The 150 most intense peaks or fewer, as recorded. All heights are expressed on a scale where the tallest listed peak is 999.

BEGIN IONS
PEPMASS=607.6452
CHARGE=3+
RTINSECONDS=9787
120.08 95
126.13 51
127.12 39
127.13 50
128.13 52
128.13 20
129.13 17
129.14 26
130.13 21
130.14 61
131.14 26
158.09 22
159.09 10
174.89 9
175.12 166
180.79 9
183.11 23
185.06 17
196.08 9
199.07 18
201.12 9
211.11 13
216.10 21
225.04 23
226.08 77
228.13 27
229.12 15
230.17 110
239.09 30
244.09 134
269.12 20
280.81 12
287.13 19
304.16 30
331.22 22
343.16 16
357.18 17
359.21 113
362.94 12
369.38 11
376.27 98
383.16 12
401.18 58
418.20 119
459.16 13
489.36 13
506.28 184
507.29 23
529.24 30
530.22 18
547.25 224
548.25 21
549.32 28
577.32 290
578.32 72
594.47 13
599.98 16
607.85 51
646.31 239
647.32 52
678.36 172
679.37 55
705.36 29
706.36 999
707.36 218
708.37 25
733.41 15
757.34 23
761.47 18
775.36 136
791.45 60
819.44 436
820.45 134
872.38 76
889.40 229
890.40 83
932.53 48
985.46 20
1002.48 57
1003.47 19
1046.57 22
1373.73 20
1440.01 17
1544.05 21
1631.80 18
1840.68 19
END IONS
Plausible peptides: {"(+229.16)-EFAELLNEVENER": "99%"}
Elemental formula: C76[13C]4H126N19[15N]O28
Calculated mass: 1819.9155 Da
Mass error: -0.9 ppm
Share of listed intensity explained: 90%
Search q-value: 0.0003
Protein: Oligophrenin-1 (OPHN1, O60890)
Location: 89-101
Taxon: Homo sapiens
Stretches of unproven order: none
Fragment annotation: 120.08 Imm-F | 126.13 reporter | 127.12 reporter | 127.13 reporter | 128.13 reporter | 128.13 reporter | 129.13 reporter | 129.14 reporter | 130.13 reporter | 130.14 reporter | 131.14 reporter | 158.09 y(1)-NH3 | 175.12 y(1) | 201.12 int. EV-CO | 211.11 int. EV-H2O | 216.10 int. NE-CO | 226.08 int. NE-H2O | 228.13 int. LN | 229.12 int. EV | 230.17 tag ion | 244.09 int. NE | 287.13 y(2)-NH3 | 304.16 y(2) | 331.22 a(1) | 343.16 int. NEV | 357.18 int. LNE | 359.21 b(1) | 401.18 y(3)-NH3 | 418.20 y(3) | 506.28 b(2) | 507.29 b(2) M+1 | 529.24 y(4)-H2O | 530.22 y(4)-NH3 | 547.25 y(4) | 548.25 y(4) M+1 | 549.32 a(3) | 577.32 b(3) | 578.32 b(3) M+1 | 646.31 y(5) | 647.32 y(5) M+1 | 678.36 a(4) | 679.37 a(4) M+1 | 706.36 b(4) | 707.36 b(4) M+1 | 708.37 b(4) M+2 | 757.34 y(6)-H2O | 775.36 y(6) | 791.45 a(5) | 819.44 b(5) | 820.45 b(5) M+1 | 872.38 y(7)-NH3 | 889.40 y(7) | 890.40 y(7) M+1 | 932.53 b(6) | 985.46 y(8)-NH3 | 1002.48 y(8) | 1046.57 b(7)

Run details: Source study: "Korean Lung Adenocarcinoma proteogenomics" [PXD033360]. Organism: Homo sapiens. Sample conditions: material: lung tissue; clinical group: never-smoker lung adenocarcinoma without EGFR or ALK alteration; extract: tryptic peptides, high-pH reversed-phase fraction, global proteome; fraction: 12. Enzymatic digestion was performed using trypsin. Run on Q Exactive, fragmented with HCD.